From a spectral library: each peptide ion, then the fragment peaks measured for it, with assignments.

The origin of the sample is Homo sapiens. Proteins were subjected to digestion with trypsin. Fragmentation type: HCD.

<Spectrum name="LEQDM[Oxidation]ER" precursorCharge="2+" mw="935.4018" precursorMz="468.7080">
<productMz>823.32 759.33 735.36 734.36 722.31 694.28 630.29 613.26 566.23 518.27 502.23 451.20 404.22 387.20 338.64 307.13 304.16 243.13 240.10 225.10 215.14 214.13 201.12 197.10 175.12 173.13 147.11 130.09 129.10 129.07 115.09 112.09 110.07 102.06 101.07 87.06 86.10 84.08 84.05 70.07</productMz>
<intensity>0.053 0.072 0.136 0.056 0.047 0.187 0.235 0.049 0.107 0.065 0.077 0.085 0.067 0.053 0.079 0.063 0.048 0.182 0.064 0.117 0.514 0.048 0.072 0.106 0.182 0.323 0.073 0.052 0.187 0.048 0.062 0.049 0.092 0.141 0.147 0.048 1.000 0.120 0.132 0.212</intensity>
<label>"y6" "y6-CH4SO" "" "" "" "y5" "y5-CH4SO" "" "y4" "" "y4-CH4SO" "y3" "" "y3-CH4SO" "y5-H2O 2+" "" "y2" "b2" "" "" "a2" "" "" "" "y1" "" "" "" "" "" "" "imm(R-NH3)" "" "imm(E)" "imm(Q)" "" "imm(L/I)" "" "imm(E-H2O)" ""</label>
</Spectrum>
P(correct): 99%